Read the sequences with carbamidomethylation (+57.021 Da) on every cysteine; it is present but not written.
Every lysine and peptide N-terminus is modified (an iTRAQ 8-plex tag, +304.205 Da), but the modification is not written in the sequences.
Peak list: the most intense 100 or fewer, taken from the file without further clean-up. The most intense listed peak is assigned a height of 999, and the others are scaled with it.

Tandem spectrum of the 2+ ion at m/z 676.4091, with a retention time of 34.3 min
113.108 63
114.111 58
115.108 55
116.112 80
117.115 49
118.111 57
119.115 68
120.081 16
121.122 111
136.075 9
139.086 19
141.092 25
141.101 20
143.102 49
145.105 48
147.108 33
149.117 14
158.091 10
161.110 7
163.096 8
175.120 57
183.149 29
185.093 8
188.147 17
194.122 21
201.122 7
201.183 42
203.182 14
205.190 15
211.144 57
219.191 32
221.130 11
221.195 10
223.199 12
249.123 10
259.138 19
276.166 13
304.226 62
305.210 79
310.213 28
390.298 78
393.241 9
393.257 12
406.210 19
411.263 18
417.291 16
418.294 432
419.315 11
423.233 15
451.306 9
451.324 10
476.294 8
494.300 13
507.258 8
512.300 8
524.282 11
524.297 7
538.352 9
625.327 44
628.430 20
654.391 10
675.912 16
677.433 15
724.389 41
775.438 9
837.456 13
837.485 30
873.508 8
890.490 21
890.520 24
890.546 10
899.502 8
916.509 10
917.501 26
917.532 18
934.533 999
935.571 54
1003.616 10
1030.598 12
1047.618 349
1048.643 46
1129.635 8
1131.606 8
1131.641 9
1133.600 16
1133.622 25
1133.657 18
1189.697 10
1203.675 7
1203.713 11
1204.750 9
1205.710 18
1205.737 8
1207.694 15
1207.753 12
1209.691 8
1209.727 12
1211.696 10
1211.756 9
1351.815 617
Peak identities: y1 +R at 175.120, y2 +T at 276.166, y3 +F at 423.233, y4 +T at 524.282, y5 +T at 625.327, y6 +V at 724.389, y7 +L at 837.485, y8 +P at 934.533, b1 +L at 418.294, b3 +PL at 628.430, y1-17 at 158.091, y2-17 at 259.138, y3-17 at 406.210, y4-17 at 507.258, y8-18 at 916.509, y8-17 at 917.501, a1 at 390.298, parent at 1351.815, int. PL-28 at 183.149, int. VT at 201.122, int. PL at 211.144, int. TF at 249.123, int. PLV at 310.213, intact tag at 305.210, reporter at 113.108, reporter at 114.111, reporter at 115.108, reporter at 116.112, reporter at 117.115, reporter at 118.111, reporter at 119.115, reporter at 121.122
Candidate: LPLVTTFTR
ID confidence: 0.99
Modified residues: only the fixed ones
Elemental formula: C56[13C]7H106N15[15N]O16
Monoisotopic mass: 1350.8178 Da
Explained intensity: 69%
Observed mass: 1350.804 Da

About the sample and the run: The sample originates from Arachis hypogaea. Proteins were cut into peptides with trypsin. Instrument for these spectra: TripleTOF 5600.